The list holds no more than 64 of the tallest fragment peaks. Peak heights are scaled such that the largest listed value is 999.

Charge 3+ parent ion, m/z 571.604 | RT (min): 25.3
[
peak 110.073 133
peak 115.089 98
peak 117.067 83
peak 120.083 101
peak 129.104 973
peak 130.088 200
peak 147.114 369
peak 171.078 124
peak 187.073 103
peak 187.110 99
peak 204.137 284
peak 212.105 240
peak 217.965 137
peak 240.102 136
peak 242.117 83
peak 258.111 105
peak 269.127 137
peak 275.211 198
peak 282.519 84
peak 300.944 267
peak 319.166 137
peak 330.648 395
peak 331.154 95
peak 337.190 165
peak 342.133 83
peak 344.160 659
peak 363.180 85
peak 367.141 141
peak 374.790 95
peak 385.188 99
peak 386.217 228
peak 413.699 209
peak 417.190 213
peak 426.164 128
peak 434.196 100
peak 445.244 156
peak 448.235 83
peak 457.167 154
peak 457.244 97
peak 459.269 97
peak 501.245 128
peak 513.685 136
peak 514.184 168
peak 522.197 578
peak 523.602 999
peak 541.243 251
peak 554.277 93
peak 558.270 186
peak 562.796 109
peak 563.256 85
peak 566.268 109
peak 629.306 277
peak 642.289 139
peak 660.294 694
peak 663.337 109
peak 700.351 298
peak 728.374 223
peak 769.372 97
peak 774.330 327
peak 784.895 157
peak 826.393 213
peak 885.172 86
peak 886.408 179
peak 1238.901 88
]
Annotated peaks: 147.114 (y(1) +K), 204.137 (y(2) +G), 319.166 (y(3) +N[Deamidated]), 434.196 (y(4) +D), 660.294 (y(6) +PE), 330.648 (y(6)++), 774.330 (y(7) +N), 558.270 (b(5)), 769.372 (b(7) +PN), 385.188 (b(7)++), 826.393 (b(8) +G), 413.699 (b(8)++), 129.104 (y(1)-H2O), 130.088 (y(1)-NH3), 187.110 (y(2)-NH3), 642.289 (y(6)-H2O), 541.243 (b(5)-NH3), 269.127 (internal PNG), 342.133 (internal PED), 514.184 (internal PEDN[Deamidated]G)
Assignment: KSNNNPNGLNPEDN[Deamidated]GK
P(correct): 99%
Modifications: deamidation on N14
Formula: C68H109N23O29
Cleavages seen: 9 of 15

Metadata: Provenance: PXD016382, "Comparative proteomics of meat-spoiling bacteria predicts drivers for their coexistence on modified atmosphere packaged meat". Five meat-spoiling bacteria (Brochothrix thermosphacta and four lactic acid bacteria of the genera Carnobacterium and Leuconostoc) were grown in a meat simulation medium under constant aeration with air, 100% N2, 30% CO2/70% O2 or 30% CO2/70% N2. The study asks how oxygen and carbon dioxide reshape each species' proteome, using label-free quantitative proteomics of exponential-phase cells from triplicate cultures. Sample details: material: bacterial cells; medium: meat simulation medium; time: exponential growth phase. Protease: trypsin. For these measurements the instrument was Q Exactive HF-X and fragmentation was done by HCD.